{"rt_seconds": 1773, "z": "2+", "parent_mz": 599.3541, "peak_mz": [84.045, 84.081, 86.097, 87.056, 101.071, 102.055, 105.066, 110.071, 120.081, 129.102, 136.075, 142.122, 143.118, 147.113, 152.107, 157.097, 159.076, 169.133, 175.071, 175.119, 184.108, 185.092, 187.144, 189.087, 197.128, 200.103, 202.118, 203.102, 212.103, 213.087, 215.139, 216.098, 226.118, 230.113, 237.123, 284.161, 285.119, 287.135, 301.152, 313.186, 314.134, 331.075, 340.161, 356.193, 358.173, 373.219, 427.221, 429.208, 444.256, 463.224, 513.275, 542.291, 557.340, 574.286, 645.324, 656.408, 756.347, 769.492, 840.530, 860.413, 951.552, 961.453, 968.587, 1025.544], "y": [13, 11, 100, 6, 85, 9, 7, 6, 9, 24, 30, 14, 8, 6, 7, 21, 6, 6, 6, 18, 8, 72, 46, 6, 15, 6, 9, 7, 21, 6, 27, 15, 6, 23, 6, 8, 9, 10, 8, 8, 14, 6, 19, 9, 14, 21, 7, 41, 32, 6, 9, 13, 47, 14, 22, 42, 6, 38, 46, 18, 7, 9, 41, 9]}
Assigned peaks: y(1) 175.119, y(3) 373.219, y(4) 444.256, y(5) 557.340, y(6) 656.408, y(7) 769.492, y(8) 840.530, y(9) 968.587, b(2) 230.113, b(3) 358.173, b(4) 429.208, b(5) 542.291, y(3)-17 356.193, y(9)-17 951.552, b(2)-18 212.103, b(3)-18 340.161, a(1) 101.071, a(2) 202.118, int. QA 200.103, int. TQA 301.152, int. QAL 313.186, Q-17 immonium 84.045, L/I immonium 86.097
Candidate: [+57.0215]-ATQALVLAPTR
Estimated confidence: moderate

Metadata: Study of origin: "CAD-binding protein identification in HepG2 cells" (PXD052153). Biological source: Homo sapiens. The sample: strain: HepG2; material: cell lysate; genotype: stable expression of FLAG-tagged CAD; treatment: pull-down with bait FLAG-CAD; extract: anti-FLAG M2 affinity purification, on-bead tryptic digest. Proteins were proteolysed with trypsin. The spectra come from Q Exactive, and fragmentation was by HCD.